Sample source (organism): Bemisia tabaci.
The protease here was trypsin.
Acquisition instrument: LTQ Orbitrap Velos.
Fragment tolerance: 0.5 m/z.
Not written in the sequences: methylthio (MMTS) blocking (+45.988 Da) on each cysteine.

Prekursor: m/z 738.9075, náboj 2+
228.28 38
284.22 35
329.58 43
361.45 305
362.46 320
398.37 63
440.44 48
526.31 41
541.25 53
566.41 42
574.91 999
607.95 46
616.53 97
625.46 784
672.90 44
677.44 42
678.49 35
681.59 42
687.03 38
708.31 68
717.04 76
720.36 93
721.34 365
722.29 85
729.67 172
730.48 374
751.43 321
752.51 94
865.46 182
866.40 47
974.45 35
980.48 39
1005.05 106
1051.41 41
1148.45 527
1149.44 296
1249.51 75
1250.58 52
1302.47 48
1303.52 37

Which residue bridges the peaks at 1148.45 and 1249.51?
That is a gap of 101.06, so it matches threonine (T) (residue mass 101.05).

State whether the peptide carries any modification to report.
Nope.

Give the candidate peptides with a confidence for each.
{"NITPWNPLTHKR": "near certain, 99%"}

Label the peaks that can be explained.
y3 +HKR = 440.44; y4 +T = 541.25; y6 +PL = 751.43; y7 +N = 865.46; y8 +W = 1051.41; y8++ = 526.31; y9 +P = 1148.45; y9++ = 574.91; y10 +T = 1249.51; y10++ = 625.46; b2 +NI = 228.28; b11 = 1302.47; y10-H2O++ = 616.53; y11-H2O++ = 672.90; b6-H2O = 708.31; a4 = 398.37; precursor-H2O++ = 729.67; y6 isotope = 752.51; y7 isotope = 866.40; y9 isotope = 1149.44; y10 isotope = 1250.58; b11 isotope = 1303.52

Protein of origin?
Pyruvate dehydrogenase E1 component subunit alpha (BEMITA_LOCUS6474, A0A9P0F3K3), residues 384 to 395.

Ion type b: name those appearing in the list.
b2 and b11.

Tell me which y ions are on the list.
y3, y4, y6, y7, y8, y9 and y10.

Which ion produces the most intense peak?
Peak m/z 574.91 -> y9++: the last 9 residues (PWNPLTHKR), charge 2+.